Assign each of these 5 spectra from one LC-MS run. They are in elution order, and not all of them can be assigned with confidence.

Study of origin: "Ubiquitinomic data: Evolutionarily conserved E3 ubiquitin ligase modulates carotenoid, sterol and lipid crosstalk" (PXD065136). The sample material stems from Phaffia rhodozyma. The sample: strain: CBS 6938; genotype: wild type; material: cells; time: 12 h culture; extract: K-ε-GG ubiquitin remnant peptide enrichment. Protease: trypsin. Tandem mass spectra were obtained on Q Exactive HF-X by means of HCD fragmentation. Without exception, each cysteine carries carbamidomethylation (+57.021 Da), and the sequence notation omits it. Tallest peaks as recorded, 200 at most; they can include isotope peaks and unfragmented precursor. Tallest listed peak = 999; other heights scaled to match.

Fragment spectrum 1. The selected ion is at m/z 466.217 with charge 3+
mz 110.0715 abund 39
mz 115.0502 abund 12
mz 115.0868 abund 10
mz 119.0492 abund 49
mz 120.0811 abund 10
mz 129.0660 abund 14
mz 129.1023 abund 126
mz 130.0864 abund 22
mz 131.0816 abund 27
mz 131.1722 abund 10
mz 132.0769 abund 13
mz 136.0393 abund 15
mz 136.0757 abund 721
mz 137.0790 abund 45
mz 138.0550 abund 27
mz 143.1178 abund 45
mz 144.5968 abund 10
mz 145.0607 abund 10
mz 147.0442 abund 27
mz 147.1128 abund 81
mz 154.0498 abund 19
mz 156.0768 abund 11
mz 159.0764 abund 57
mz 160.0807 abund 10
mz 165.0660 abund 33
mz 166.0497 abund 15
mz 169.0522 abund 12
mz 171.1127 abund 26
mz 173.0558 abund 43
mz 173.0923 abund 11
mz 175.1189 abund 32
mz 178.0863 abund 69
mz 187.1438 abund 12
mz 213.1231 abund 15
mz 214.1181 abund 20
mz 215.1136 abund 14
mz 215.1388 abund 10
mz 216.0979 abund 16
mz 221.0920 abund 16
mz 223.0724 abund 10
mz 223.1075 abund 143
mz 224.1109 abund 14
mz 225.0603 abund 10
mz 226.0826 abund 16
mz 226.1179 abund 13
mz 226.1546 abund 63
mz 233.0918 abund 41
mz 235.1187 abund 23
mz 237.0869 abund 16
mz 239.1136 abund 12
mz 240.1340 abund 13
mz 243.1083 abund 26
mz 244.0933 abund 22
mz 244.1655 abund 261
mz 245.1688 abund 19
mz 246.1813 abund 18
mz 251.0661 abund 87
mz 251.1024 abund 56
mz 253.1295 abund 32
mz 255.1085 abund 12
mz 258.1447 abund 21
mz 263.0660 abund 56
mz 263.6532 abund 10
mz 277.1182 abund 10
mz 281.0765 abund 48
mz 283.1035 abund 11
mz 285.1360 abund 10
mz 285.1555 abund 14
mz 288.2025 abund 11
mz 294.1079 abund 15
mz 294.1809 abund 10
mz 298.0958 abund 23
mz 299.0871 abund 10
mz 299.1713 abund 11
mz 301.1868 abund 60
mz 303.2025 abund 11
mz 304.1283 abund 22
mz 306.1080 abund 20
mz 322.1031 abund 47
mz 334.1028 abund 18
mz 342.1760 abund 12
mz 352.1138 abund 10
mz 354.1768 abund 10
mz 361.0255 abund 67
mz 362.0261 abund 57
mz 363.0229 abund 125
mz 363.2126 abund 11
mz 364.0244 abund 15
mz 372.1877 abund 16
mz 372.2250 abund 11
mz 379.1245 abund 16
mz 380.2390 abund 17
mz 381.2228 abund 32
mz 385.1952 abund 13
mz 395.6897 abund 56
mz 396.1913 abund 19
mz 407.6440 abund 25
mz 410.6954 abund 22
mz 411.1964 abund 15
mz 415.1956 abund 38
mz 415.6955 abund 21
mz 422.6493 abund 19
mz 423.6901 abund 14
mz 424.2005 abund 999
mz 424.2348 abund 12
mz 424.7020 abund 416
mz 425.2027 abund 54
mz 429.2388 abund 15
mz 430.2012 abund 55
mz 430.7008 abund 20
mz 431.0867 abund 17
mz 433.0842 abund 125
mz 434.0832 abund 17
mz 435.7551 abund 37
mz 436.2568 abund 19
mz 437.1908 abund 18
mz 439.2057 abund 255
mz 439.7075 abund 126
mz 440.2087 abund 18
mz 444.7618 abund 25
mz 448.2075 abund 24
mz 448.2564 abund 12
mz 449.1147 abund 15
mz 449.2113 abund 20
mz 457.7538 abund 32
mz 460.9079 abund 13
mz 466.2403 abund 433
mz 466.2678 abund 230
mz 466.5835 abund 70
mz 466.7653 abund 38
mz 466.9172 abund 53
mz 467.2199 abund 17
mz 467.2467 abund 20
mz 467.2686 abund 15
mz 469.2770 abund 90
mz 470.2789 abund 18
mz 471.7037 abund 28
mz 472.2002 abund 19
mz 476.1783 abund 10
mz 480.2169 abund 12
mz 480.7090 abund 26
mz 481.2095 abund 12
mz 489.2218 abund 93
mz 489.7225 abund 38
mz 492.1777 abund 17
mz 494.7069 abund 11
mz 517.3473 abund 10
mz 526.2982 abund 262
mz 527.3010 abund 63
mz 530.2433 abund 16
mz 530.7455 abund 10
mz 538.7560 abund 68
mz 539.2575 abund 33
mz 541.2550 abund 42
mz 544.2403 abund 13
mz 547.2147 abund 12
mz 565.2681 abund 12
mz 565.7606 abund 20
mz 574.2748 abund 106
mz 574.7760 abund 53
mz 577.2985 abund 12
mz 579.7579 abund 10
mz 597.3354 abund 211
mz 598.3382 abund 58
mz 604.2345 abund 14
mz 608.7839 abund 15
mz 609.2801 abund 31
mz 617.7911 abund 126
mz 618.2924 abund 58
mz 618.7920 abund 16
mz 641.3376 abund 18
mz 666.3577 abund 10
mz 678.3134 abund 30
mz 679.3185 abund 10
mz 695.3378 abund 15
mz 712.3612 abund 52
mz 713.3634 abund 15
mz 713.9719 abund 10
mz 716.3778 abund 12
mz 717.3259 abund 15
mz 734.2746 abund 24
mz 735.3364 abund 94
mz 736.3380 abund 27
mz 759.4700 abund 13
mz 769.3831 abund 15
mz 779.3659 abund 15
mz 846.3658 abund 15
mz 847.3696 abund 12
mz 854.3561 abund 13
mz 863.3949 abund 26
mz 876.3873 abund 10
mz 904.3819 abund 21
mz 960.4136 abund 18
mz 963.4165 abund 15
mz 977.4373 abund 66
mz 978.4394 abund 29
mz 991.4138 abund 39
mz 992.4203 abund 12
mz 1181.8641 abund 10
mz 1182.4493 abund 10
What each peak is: nothing assigned
Suggested sequence: no confident match

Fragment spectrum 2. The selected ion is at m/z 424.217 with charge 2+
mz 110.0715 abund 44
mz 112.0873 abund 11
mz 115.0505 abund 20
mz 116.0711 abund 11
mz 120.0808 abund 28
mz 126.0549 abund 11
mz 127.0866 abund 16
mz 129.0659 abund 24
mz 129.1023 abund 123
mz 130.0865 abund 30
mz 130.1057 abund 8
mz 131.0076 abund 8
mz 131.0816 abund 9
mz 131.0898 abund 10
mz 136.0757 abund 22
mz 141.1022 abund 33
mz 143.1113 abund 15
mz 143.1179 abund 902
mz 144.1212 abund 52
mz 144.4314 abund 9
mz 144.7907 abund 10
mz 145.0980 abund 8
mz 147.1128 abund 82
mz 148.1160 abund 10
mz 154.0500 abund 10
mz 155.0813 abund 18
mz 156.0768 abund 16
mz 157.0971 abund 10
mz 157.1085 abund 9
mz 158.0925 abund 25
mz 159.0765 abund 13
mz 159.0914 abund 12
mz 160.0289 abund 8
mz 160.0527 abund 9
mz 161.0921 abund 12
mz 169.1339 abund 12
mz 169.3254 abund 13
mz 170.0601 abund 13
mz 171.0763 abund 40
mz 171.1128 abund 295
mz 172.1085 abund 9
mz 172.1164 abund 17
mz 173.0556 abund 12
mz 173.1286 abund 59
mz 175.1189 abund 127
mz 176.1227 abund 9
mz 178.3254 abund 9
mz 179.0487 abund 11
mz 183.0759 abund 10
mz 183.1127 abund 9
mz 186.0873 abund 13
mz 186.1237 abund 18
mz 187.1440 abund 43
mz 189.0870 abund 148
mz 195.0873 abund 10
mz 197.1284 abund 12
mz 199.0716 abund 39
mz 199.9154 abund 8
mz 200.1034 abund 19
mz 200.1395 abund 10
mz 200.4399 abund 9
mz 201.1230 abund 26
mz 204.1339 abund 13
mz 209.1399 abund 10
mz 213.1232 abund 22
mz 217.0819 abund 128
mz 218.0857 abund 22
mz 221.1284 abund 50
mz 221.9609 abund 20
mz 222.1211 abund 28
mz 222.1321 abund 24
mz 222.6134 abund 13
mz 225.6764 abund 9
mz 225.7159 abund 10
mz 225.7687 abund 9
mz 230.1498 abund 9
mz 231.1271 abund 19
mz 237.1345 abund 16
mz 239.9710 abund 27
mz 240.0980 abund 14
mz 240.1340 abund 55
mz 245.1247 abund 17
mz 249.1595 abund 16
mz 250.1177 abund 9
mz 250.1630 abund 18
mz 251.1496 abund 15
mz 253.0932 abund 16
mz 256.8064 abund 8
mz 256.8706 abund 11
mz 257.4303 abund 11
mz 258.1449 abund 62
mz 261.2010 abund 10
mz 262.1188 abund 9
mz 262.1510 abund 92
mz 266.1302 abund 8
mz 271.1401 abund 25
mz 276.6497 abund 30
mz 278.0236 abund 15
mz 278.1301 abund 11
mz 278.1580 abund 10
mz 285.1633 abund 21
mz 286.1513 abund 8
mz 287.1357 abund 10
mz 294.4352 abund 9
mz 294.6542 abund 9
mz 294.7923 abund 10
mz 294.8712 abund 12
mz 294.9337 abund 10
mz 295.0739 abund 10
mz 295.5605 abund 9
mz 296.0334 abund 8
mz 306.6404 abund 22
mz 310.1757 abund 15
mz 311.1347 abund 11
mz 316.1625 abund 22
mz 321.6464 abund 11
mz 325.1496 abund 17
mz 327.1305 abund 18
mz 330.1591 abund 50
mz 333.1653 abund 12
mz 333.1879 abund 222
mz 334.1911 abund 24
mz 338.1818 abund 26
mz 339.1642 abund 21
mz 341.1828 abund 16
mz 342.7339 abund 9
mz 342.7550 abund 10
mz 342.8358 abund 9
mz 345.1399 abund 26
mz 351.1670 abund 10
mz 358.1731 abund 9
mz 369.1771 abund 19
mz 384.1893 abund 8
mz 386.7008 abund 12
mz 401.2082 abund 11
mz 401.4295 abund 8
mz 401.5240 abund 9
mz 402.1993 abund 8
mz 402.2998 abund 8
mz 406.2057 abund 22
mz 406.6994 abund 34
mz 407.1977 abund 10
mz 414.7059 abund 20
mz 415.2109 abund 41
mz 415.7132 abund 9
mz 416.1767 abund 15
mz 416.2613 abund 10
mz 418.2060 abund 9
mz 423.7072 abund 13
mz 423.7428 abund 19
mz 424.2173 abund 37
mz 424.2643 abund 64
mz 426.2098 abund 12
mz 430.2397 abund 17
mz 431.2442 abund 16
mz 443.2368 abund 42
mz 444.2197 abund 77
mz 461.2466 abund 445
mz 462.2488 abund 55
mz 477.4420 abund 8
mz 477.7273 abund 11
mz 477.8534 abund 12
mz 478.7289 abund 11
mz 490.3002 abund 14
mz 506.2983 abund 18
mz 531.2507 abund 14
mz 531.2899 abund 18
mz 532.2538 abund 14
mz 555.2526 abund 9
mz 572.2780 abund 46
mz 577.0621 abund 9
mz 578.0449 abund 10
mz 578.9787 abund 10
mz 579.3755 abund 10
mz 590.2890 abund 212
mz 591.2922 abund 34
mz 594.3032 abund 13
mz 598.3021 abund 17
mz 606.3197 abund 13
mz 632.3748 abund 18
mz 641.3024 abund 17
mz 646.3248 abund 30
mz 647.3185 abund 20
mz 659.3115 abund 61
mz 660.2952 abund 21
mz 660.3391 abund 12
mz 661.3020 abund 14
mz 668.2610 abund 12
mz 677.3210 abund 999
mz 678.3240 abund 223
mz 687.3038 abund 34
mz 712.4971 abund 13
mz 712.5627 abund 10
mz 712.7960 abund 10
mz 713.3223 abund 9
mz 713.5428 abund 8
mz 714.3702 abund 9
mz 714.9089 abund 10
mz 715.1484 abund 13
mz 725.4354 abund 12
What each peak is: 175.1189 y1 | 262.1510 y2 | 333.1879 y3 | 461.2466 y4 | 231.1271 y4(2+) | 590.2890 y5 | 677.3210 y6 | 339.1642 y6(2+) | 171.1128 b2 | 258.1449 b3 | 157.1085 y1-H2O | 158.0925 y1-NH3 | 245.1247 y2-NH3 | 316.1625 y3-NH3 | 443.2368 y4-H2O | 444.2197 y4-NH3 | 222.1211 y4-H2O(2+) | 222.6134 y4-NH3(2+) | 572.2780 y5-H2O | 287.1357 y5-NH3(2+) | 659.3115 y6-H2O | 660.2952 y6-NH3 | 330.1591 y6-H2O(2+) | 386.7008 y7-H2O(2+) | 240.1340 b3-H2O | 369.1771 b4-H2O | 143.1179 a2 | 230.1498 a3 | 415.2109 p-H2O(2+) | 424.2173 p(2+) | 131.0816 internal AS-CO | 159.0765 internal AS | 172.1085 internal QA-CO | 173.1286 internal LS-CO | 183.1127 internal LS-H2O | 189.0870 internal SE-CO | 199.0716 internal SE-H2O | 200.1034 internal QA | 201.1230 internal LS | 217.0819 internal SE | 327.1305 internal SEQ-H2O | 345.1399 internal SEQ | 416.1767 internal SEQA | 112.0873 Imm-R-NH3 | 144.1212 a2+i | 172.1164 b2+i | 176.1227 y1+i | 218.0857 internal SE+i | 334.1911 y3+i | 415.7132 p-H2O(2+)+i | 462.2488 y4+i | 591.2922 y5+i | 661.3020 y6-NH3+i | 678.3240 y6+i
Suggested sequence: GLSEQASR [0.95]
Mods: none

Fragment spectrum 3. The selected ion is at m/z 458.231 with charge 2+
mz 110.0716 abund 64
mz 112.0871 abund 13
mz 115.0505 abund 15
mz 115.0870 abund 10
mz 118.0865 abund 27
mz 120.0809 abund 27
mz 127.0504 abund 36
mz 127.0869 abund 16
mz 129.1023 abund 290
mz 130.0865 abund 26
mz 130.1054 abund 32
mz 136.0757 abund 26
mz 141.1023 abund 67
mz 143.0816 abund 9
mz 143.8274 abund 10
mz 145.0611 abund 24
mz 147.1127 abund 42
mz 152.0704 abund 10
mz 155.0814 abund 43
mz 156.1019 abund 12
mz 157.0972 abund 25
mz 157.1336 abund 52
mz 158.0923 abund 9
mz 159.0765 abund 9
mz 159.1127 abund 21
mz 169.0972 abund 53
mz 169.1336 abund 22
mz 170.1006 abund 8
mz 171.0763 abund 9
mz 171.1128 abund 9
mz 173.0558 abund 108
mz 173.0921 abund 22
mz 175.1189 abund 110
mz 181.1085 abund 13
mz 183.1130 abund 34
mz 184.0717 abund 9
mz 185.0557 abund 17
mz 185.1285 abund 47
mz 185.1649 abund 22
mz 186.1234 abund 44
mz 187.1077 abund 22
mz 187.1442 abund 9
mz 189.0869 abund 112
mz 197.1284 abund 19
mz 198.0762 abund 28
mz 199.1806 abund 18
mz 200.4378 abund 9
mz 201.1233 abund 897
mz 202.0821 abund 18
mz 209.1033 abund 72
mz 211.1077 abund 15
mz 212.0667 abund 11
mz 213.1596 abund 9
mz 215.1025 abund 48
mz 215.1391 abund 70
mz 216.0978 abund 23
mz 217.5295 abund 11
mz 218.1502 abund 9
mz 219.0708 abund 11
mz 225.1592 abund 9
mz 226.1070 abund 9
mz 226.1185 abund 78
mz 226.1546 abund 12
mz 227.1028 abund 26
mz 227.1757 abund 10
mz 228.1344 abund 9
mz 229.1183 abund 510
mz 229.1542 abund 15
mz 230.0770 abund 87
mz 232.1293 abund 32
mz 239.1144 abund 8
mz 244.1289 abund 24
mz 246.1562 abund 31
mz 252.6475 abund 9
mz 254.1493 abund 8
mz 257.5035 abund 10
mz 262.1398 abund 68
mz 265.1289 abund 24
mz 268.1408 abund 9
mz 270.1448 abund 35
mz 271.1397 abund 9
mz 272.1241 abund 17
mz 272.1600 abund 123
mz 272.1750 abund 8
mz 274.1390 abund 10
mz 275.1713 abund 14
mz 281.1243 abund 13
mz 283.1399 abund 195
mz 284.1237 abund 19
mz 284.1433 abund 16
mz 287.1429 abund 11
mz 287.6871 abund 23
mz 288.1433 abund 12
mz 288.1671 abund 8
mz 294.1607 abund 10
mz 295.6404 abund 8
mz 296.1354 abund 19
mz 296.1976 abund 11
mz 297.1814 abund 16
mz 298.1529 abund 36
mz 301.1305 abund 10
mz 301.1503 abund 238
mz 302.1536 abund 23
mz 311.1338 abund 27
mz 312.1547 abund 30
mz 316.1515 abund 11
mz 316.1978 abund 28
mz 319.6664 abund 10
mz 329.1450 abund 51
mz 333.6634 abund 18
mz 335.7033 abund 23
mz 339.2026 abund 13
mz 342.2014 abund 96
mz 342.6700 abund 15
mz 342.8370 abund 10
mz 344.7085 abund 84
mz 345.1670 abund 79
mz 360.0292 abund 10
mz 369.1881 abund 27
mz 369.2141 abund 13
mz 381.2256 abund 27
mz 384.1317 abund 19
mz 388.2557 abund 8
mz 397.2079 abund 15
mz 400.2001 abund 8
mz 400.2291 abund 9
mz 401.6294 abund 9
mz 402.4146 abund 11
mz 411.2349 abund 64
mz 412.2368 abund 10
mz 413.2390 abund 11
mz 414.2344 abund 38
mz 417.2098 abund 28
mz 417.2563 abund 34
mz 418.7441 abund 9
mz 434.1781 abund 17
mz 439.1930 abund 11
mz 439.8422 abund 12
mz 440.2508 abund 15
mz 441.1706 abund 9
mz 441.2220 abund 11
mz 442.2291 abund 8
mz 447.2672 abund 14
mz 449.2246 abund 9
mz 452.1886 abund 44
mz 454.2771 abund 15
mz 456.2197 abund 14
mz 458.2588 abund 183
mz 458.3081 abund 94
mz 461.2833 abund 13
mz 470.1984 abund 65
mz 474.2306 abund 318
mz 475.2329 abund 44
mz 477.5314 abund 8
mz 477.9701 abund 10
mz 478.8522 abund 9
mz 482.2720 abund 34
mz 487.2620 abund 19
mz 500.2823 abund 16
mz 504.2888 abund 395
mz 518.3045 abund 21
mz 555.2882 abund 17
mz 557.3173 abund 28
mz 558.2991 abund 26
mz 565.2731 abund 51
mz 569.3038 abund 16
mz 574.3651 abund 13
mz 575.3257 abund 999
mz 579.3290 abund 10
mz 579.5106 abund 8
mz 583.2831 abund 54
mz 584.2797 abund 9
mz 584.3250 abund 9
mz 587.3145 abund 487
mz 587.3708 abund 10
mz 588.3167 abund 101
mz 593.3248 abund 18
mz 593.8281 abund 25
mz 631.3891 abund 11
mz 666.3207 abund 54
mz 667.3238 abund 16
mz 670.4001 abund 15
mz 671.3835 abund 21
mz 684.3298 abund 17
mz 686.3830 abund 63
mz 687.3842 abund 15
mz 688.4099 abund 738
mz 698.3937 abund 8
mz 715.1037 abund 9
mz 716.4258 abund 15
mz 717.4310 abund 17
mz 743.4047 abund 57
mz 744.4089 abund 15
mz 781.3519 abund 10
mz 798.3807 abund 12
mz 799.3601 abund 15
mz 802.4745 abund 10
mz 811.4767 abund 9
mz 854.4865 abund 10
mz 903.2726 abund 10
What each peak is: 118.0865 y1 | 232.1293 y2 | 209.1033 b2 | 296.1354 b3 | 470.1984 b5 | 583.2831 b6 | 684.3298 b7 | 342.6700 b7(2+) | 798.3807 b8 | 215.1025 y2-NH3 | 316.1515 y3-NH3 | 452.1886 b5-H2O | 565.2731 b6-H2O | 283.1399 b6-H2O(2+) | 666.3207 b7-H2O | 333.6634 b7-H2O(2+) | 781.3519 b8-NH3 | 181.1085 a2 | 268.1408 a3 | 555.2882 a6 | 449.2246 p-H2O(2+) | 110.0716 Imm-H | 667.3238 b7-H2O+i
Suggested sequence: HASSSLTNV [0.80]

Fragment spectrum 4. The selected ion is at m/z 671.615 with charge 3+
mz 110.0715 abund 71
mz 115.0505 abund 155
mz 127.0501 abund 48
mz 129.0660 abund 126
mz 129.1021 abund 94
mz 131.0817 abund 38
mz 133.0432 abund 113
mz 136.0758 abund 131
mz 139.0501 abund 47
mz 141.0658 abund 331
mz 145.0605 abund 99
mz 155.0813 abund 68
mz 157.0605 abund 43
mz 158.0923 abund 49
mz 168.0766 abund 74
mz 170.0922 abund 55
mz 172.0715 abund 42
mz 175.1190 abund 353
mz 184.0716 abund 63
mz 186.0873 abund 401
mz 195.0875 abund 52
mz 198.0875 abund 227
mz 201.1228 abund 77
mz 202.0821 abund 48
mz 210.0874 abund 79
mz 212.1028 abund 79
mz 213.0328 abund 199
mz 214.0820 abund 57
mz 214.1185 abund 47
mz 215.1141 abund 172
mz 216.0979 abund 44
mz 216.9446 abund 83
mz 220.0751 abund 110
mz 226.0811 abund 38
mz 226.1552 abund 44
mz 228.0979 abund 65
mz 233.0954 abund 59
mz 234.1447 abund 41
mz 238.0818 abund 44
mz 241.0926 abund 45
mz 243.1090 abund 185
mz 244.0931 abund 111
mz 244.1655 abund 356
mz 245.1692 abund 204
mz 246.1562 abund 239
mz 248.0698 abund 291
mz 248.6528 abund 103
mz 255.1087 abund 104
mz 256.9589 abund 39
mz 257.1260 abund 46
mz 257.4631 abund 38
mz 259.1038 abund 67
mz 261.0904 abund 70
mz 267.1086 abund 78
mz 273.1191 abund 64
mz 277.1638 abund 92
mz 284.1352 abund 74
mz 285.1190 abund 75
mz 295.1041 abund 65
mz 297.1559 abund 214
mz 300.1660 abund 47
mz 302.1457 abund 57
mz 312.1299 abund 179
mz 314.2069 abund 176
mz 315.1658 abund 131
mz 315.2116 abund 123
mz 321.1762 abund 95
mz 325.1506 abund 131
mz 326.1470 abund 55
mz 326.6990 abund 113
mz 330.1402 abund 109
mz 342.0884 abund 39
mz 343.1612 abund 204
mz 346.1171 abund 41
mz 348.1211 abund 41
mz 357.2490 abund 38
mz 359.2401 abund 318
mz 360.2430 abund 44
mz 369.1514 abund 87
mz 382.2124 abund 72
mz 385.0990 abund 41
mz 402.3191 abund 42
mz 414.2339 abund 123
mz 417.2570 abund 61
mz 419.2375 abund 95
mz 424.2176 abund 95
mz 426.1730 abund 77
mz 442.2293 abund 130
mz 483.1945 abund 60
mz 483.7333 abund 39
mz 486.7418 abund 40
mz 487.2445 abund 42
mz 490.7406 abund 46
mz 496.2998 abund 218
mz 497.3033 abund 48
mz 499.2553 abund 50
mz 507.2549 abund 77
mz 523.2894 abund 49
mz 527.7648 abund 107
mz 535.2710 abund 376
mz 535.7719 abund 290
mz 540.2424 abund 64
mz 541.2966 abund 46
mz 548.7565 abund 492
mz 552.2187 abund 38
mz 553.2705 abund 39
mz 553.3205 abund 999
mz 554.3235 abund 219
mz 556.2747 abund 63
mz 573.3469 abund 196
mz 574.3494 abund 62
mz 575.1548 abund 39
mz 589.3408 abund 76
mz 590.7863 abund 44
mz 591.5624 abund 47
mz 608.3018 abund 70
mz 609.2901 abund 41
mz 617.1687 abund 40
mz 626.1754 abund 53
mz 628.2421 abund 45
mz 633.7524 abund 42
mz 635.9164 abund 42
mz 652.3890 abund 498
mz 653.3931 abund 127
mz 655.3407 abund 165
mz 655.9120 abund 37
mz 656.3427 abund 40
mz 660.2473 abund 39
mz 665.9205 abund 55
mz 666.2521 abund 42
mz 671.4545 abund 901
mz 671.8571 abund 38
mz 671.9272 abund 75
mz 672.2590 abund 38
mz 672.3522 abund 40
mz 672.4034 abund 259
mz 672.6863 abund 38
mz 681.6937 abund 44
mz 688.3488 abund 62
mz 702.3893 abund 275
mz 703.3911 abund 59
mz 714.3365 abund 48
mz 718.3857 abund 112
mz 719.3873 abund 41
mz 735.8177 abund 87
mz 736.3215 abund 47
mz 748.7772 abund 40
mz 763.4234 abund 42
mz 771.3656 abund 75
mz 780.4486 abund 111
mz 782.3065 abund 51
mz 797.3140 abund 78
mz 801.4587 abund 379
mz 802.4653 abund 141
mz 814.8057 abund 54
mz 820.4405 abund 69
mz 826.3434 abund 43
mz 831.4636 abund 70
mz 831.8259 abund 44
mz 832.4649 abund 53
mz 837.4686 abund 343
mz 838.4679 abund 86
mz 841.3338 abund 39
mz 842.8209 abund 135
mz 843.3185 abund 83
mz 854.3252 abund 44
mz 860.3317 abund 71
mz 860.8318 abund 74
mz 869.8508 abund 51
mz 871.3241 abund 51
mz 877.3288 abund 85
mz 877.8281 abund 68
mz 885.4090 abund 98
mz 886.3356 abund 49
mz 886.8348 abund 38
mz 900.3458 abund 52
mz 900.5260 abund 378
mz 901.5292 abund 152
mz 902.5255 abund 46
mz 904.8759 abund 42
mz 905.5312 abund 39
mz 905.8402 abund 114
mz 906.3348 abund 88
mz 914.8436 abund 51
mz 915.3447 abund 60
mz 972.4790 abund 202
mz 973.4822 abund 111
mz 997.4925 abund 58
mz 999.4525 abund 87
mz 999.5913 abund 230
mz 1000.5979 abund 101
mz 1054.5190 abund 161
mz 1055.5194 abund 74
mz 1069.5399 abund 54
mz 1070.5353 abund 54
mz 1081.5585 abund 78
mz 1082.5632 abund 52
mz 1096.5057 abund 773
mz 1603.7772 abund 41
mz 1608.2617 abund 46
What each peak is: nothing assigned
Suggested sequence: unassigned

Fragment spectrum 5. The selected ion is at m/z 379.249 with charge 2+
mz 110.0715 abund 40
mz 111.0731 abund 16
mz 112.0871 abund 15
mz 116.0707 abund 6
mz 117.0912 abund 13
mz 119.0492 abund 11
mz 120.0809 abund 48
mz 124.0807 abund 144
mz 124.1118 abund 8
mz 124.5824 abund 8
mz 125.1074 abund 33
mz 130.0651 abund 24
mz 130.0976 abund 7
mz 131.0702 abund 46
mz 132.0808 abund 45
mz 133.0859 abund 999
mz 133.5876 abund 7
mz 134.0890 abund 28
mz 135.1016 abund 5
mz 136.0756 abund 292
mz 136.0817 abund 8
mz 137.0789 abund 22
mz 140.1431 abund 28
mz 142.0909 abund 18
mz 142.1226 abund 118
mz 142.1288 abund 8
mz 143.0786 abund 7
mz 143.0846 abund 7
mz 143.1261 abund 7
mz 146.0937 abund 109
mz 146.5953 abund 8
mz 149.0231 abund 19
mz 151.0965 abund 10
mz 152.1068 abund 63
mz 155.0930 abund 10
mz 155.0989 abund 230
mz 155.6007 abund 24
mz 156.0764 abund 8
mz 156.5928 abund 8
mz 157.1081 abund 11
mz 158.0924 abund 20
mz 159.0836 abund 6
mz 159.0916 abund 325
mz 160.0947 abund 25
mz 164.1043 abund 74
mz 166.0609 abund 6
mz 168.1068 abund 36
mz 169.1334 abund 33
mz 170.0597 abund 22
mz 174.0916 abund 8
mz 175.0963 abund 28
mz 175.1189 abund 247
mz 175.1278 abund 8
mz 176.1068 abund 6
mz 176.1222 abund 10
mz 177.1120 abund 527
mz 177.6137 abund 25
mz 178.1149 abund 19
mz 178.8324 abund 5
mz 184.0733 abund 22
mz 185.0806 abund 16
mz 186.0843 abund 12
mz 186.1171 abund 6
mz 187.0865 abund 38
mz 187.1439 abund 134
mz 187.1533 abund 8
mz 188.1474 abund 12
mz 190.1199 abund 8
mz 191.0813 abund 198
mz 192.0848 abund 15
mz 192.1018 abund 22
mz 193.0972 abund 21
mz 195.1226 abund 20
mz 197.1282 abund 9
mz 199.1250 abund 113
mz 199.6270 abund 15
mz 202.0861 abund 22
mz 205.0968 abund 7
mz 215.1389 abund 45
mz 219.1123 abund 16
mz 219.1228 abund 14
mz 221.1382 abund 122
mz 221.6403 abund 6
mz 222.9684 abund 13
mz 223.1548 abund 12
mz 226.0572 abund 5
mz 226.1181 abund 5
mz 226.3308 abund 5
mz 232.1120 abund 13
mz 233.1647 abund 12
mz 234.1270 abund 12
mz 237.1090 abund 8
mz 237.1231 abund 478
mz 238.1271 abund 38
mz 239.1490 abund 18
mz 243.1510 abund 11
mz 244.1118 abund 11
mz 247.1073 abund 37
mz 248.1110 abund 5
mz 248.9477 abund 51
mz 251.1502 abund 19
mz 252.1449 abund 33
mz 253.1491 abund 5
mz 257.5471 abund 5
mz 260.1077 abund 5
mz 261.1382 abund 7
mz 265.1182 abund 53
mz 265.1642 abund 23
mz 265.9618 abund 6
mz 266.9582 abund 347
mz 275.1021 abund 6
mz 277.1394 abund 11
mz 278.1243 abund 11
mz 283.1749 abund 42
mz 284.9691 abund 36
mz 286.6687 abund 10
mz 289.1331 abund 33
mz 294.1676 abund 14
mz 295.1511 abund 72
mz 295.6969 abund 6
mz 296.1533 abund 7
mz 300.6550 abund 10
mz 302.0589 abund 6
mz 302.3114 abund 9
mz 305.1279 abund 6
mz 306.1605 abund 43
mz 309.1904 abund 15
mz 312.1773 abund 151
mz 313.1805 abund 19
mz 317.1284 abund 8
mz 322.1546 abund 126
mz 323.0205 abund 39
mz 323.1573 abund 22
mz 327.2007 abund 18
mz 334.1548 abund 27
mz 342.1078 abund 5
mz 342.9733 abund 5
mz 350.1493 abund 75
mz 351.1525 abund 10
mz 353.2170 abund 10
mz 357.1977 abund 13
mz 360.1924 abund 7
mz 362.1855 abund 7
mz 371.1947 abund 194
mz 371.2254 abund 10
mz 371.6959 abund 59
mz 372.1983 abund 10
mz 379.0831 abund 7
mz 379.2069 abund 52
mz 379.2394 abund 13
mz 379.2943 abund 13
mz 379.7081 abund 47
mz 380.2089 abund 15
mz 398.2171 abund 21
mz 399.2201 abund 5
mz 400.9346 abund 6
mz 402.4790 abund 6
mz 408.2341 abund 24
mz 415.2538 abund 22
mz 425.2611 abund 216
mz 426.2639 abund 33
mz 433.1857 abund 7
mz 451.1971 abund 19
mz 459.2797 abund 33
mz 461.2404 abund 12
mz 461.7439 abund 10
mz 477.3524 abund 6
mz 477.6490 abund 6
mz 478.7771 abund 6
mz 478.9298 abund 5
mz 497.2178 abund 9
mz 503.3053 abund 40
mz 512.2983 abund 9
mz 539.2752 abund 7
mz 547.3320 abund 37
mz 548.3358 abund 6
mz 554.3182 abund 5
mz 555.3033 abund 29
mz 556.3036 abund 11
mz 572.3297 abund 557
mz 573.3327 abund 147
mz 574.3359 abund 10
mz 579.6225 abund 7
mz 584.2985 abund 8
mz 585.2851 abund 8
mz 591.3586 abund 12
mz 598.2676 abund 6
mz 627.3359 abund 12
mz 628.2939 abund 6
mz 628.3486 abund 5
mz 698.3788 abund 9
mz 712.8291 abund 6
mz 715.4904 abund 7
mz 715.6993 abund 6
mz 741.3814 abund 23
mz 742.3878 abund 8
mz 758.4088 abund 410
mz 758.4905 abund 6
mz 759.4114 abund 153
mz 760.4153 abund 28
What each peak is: nothing assigned
Suggested sequence: not identified